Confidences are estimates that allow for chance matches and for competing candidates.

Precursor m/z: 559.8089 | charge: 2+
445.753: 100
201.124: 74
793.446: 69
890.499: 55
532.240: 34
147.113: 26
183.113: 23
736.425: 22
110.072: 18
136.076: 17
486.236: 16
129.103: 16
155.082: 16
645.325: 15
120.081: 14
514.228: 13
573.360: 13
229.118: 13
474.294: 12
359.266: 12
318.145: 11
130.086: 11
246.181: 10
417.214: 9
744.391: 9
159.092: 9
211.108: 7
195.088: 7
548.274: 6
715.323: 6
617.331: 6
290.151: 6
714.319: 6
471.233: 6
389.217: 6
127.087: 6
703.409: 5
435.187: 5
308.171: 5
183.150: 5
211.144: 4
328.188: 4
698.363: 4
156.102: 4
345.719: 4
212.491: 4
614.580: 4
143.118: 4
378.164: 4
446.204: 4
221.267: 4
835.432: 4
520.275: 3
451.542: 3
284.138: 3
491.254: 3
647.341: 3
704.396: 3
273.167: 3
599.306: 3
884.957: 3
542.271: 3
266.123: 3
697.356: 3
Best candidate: EVPGYVDIVK [0.99]
Molecular formula: C52H83N11O16
Calculated monoisotopic mass: 1117.6019 Da
Error: +1.2 ppm
Matched intensity: 71%
Backbone bonds with an ion: 8 of 9
Specificity: one end was not made by the enzyme
Order taken from the database: E1-V2
Explained peaks: 445.753 (y8(2+)); 201.124 (a2); 793.446 (y7); 890.499 (y8); 532.240 (internal PGYVD); 147.113 (y1); 736.425 (y6); 136.076 (Imm-Y); 129.103 (y1-H2O); 155.082 (internal PG); 645.325 (b6); 573.360 (y5); 229.118 (b2); 474.294 (y4); 359.266 (y3); 318.145 (internal PGY); 130.086 (y1-NH3); 246.181 (y2); 417.214 (internal VPGY); 211.108 (b2-H2O); 617.331 (a6); 127.087 (internal PG-CO); 435.187 (internal GYVD); 328.188 (internal VDI); 378.164 (internal YVD); 491.254 (internal YVDI)

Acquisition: Organism of origin: Saccharomyces cerevisiae. The study asks how glucose availability, via the Ras-cAMP-PKA pathway, regulates histone H3K4 trimethylation through phosphorylation of the demethylase Jhd2 by the PKA subunit Tpk2. Affinity purification-mass spectrometry of tagged Jhd2 and Tpk2 from yeast was used to find interacting proteins and to map Jhd2 phosphorylation sites (S321, S340). Experimental condition: material: affinity-purified protein complexes from cell lysate; medium: YPD rich medium; time: grown to OD600 1.0; extract: anti-FLAG or IgG bead affinity purification, on-bead trypsin digest. Enzymatic digestion was performed using trypsin. For these measurements the instrument was Q Exactive HF and fragmentation was done by HCD.